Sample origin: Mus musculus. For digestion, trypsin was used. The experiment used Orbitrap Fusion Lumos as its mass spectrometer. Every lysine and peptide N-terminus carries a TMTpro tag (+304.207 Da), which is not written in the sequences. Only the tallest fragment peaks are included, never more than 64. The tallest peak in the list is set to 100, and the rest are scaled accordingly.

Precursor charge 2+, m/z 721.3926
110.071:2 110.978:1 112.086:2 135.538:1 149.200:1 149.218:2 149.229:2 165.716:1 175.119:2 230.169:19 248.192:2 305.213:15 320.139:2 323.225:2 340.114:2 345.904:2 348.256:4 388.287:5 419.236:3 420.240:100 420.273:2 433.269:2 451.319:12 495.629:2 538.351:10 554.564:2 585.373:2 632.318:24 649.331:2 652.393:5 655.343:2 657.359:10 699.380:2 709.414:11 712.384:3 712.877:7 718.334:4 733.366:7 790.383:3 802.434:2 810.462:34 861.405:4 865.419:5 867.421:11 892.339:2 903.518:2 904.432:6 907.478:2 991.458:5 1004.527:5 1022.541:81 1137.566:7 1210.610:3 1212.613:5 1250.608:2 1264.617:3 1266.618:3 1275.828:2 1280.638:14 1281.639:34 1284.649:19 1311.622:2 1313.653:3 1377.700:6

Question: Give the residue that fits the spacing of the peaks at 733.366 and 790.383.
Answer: The distance between the peaks is 57.017, which fits the residue mass of glycine (G), 57.021.

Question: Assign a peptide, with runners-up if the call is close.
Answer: {"DPDTGNSK": "99%"}

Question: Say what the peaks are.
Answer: 305.213 (whole tag) | 420.240 (b1) | 451.319 (y1) | 538.351 (y2) | 632.318 (b3) | 652.393 (y3) | 709.414 (y4) | 712.384 (precursor-H2O^2) | 712.877 (precursor-NH3^2) | 733.366 (b4) | 790.383 (b5) | 810.462 (y5) | 904.432 (b6) | 907.478 (y6-H2O) | 991.458 (b7) | 1004.527 (y7-H2O) | 1022.541 (y7)